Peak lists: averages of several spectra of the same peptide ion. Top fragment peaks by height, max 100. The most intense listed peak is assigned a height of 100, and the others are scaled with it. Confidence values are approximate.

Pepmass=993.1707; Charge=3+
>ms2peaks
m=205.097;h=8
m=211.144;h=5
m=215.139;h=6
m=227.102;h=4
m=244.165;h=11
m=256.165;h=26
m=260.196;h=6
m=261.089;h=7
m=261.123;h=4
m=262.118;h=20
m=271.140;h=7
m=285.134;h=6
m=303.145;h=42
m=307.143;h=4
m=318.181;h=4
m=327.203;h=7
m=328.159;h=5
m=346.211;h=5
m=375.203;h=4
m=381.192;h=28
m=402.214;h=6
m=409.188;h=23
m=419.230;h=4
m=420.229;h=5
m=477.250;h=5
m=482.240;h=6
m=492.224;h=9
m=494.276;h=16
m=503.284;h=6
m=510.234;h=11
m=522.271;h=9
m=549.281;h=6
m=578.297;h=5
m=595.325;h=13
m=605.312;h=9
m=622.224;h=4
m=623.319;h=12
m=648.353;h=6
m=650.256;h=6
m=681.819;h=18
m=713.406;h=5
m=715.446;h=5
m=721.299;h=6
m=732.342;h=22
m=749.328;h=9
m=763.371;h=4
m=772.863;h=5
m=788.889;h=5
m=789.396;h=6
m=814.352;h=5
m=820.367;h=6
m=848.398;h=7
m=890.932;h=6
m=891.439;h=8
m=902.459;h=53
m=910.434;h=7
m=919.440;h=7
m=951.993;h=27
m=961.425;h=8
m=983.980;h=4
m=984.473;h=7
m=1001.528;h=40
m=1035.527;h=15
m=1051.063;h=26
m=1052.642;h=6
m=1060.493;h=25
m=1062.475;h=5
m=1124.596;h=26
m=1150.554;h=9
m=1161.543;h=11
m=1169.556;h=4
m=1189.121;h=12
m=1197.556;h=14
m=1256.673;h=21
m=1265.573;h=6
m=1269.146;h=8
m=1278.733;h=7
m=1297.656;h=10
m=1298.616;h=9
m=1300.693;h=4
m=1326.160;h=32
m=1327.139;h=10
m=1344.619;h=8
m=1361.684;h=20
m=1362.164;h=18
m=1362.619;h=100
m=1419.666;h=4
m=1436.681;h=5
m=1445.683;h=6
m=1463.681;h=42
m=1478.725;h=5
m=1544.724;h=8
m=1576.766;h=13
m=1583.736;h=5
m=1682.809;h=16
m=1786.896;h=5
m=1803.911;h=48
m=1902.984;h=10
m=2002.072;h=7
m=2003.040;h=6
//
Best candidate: AAIAGGC[+57.0215]EFVVVPEVEFSREDLVNEIK [high]
Mods: carbamidomethylation on C7
Elemental formula: C132H209N33O43S
Calculated monoisotopic mass: 2976.4903 Da
Cleavages seen: 12 of 26
Protein: ATP-dependent 6-phosphofructokinase isozyme 1 (pfkA, P0A796)
Residues: 181-207
Taxon: Escherichia coli
Residues the ladder does not order: A1-I3, P13-V23, N24-E25, I26-K27
Labelled peaks: y15(2+) = 902.459, y15 = 1803.911, y17(2+) = 1001.528, y23(2+) = 1326.160, y16(2+) = 951.993, y19(2+) = 1124.596, b3 = 256.165, y18(2+) = 1051.063, y24(2+) = 1361.684, y24(2+) isotope = 1362.164, y20(2+) = 1189.121, y22(2+) = 1297.656, y16 = 1902.984, y21(2+) = 1269.146, b4 = 327.203, y17 = 2002.072, y4 = 503.284, y2 = 260.196, y15-NH3 = 1786.896, int. FVV = 346.211

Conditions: The sample originates from Escherichia coli. Fragmentation method: HCD.